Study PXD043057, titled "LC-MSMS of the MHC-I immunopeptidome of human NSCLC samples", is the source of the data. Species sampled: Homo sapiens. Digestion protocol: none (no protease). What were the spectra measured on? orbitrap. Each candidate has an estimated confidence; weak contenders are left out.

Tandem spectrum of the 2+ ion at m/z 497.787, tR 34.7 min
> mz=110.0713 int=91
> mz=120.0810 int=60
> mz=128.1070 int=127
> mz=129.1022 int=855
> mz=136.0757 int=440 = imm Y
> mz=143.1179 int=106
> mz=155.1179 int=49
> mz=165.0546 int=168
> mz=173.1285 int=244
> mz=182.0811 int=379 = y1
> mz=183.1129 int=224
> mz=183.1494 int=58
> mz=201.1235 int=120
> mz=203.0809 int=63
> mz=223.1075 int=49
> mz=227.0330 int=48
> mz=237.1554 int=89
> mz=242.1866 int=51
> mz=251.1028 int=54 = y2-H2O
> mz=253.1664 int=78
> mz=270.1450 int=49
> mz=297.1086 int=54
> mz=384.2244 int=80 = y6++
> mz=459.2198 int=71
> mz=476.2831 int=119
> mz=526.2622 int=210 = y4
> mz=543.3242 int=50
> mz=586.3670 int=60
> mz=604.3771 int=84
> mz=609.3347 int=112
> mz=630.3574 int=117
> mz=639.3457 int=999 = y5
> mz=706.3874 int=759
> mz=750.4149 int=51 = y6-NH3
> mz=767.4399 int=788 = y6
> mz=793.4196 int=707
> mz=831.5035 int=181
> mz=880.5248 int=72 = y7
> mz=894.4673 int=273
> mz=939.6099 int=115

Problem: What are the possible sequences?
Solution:
  GGLKIRTSY, almost certain